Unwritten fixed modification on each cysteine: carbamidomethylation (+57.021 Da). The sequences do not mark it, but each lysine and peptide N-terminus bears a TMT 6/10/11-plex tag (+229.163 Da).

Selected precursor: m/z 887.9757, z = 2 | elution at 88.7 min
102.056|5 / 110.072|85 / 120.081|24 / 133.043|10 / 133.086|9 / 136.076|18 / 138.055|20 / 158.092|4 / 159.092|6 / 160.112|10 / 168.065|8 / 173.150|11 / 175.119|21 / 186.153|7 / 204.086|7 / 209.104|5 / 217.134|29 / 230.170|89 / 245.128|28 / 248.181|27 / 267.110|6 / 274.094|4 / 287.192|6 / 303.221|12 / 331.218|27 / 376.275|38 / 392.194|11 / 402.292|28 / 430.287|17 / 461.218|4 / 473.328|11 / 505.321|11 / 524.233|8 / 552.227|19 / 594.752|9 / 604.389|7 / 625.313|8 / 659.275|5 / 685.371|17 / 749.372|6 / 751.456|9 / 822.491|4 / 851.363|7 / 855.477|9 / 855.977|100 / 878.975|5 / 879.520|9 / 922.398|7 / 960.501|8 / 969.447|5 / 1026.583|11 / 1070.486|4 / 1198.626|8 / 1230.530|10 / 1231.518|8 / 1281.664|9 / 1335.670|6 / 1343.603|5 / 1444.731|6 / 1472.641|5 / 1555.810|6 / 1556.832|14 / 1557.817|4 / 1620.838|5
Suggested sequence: TVM(+15.99)GDFGAFVEK, probability 99%
Modifications: oxidation on M3 | Molecular formula: C75[13C]8H129N15[15N]2O23S | Calculated monoisotopic mass: 1773.9377 Da | Cleavages seen: 10 of 11 | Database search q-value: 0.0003 | Organism: Canis lupus | Residues the ladder does not order: G4-D5
Ion assignments: {"y1": 376.275, "y2": 505.321, "y3": 604.389, "y4": 751.456, "y5": 822.491, "y6": 879.520, "y7": 1026.583, "y9": 1198.626, "y11": 1444.731, "b1": 331.218, "b2": 430.287, "b5": 749.372, "y10-CH4SO": 1281.664, "b5-CH4SO": 685.371, "b8-CH4SO": 960.501, "b11-CH4SO": 1335.670, "a1": 303.221, "a2": 402.292, "parent-CH4SO++": 855.977, "parent-H2O++": 878.975, "imm. E": 102.056, "imm. F": 120.081, "tag ion": 230.170}

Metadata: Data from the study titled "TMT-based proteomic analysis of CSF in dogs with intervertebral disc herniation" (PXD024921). In terms of species, the sample is from Canis lupus familiaris. Conditions of this sample: material: cerebrospinal fluid; multiplexed groups: intervertebral disc herniation and healthy control, with pooled internal standard. Digestion of the proteins employed trypsin. The data come from Q Exactive Plus.